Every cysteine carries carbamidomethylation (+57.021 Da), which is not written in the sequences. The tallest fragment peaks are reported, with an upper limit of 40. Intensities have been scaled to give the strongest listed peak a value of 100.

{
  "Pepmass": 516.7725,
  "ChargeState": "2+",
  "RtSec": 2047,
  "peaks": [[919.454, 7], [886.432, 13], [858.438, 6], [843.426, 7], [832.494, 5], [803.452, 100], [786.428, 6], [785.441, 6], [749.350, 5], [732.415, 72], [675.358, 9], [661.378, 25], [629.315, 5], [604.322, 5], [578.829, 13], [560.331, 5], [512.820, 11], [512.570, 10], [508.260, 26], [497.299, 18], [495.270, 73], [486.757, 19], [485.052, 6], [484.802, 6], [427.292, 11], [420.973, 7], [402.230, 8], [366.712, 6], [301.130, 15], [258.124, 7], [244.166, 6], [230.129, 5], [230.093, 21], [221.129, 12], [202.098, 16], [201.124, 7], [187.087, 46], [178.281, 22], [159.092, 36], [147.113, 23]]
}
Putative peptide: (+43.01)-WAATRWAK (confidence 85%)
Modified residues: carbamylation on the N-terminus
Elemental formula: C48H69N15O11
Backbone bonds with an ion: 6 of 7
Precursor neutral mass: 1031.530 Da
Peak labels:
mz,ion
147.113,y1
560.331,y4
661.378,y5
732.415,y6
366.712,y6++
803.452,y7
402.230,y7++
230.093,b1
301.130,b2
629.315,b5
886.432,b7
201.124,y2-NH3
785.441,y7-H2O
786.428,y7-NH3
202.098,a1
858.438,a7
508.260,precursor-NH3++
230.129,WA-CO internal
258.124,WA internal
159.092,Imm-W

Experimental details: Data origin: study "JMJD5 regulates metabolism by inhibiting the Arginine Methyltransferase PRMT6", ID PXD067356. Organisms in this study: Homo sapiens and Mus musculus. The sample: genotype: JMJD5 wild type. Peptides were generated by digestion with trypsin. Data were collected with HCD fragmentation on Orbitrap Fusion Lumos.